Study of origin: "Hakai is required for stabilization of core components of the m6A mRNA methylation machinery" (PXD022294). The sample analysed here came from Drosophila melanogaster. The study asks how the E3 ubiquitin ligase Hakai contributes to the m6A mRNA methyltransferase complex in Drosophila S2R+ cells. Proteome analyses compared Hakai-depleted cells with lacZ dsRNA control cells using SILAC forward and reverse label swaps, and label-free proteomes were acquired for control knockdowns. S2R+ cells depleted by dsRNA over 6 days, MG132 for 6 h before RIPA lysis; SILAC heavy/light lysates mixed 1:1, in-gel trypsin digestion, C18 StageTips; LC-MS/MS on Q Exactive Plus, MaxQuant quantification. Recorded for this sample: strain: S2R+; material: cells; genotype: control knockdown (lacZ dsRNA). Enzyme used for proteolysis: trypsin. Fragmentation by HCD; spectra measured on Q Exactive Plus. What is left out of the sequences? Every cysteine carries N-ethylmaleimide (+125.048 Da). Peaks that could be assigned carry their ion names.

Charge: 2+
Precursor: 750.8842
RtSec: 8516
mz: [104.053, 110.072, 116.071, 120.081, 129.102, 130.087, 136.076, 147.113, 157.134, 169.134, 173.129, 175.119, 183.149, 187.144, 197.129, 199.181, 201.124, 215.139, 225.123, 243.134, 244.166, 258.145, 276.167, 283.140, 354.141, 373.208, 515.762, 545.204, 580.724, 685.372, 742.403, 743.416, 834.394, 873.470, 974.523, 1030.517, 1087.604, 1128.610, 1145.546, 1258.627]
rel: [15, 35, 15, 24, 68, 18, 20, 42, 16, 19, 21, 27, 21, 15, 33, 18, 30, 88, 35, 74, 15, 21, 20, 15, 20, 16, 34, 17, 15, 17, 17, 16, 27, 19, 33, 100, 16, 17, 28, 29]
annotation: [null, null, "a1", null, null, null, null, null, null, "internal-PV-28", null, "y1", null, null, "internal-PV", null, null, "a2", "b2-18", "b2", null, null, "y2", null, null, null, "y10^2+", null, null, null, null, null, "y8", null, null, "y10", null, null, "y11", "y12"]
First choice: [+42.0106]-TVLDPVSGDLADTR (prob. 30%)
Measured neutral mass: 1499.754 Da